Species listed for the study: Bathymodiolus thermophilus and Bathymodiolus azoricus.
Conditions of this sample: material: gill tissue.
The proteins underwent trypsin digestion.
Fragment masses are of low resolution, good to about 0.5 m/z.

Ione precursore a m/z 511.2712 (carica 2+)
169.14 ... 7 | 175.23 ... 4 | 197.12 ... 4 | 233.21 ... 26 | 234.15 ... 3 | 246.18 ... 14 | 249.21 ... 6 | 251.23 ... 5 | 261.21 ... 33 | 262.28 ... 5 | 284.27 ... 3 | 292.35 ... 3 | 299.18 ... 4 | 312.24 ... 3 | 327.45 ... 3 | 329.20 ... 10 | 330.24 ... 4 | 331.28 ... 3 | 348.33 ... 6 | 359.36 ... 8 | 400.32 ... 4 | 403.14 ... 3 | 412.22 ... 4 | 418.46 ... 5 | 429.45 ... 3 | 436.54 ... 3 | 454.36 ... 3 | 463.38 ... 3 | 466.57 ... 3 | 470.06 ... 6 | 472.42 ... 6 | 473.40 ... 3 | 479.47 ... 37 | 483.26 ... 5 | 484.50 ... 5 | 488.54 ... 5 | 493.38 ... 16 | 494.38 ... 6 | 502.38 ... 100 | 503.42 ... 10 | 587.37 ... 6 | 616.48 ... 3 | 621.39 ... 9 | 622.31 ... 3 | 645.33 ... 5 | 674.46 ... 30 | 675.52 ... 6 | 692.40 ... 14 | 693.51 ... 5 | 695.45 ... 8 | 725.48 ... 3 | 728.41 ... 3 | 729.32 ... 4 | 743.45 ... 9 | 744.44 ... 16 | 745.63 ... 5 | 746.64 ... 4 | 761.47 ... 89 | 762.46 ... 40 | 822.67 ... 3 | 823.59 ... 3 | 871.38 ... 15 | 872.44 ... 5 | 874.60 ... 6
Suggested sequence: M[+15.9949]LSSDLLAR (0.99)
Molecular formula: C42H76N12O15S
Theoretical neutral mass: 1020.5274 Da
Error: +0.5 ppm
Explained intensity: 61%
Bond coverage: 8 of 8
Measured neutral mass: 1020.528 Da
Annotation: 175.23 -> y1, 246.18 -> y2, 359.36 -> y3, 472.42 -> y4, 587.37 -> y5, 674.46 -> y6, 761.47 -> y7, 874.60 -> y8, 261.21 -> b2, 348.33 -> b3, 454.36 -> y4-H2O, 743.45 -> y7-H2O, 744.44 -> y7-NH3, 645.33 -> b6-H2O, 233.21 -> a2, 502.38 -> p-H2O 2+, 675.52 -> y6 isotope, 745.63 -> y7-NH3 isotope, 762.46 -> y7 isotope